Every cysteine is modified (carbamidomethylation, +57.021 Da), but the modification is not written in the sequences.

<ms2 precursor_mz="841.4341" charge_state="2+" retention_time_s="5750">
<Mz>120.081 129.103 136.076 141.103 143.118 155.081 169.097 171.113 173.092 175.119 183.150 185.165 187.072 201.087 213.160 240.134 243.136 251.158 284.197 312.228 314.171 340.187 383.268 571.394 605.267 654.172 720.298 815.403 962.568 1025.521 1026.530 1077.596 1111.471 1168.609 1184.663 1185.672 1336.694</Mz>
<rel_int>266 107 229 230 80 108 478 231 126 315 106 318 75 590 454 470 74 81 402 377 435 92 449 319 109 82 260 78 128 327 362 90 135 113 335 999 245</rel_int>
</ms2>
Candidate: GREFDDIYDLIGIR
Probability correct: 0.90
Calculated monoisotopic mass: 1680.8471 Da
Mass error: +3.9 ppm
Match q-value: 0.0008
Precursor neutral mass: 1680.854 Da
Residues the ladder does not order: G1-D5, I7-D9, L10-I13
Peak assignments: Imm-F (120.081), Imm-Y (136.076), y1 (175.119), y5 (571.394), b5 (605.267), b6 (720.298), y8 (962.568), y9 (1077.596), b9 (1111.471)

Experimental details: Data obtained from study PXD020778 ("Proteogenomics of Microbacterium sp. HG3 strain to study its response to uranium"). Sample species: Microbacterium sp. Experimental condition: strain: HG3. The digesting enzyme was trypsin. The instrument in this experiment was Q Exactive HF.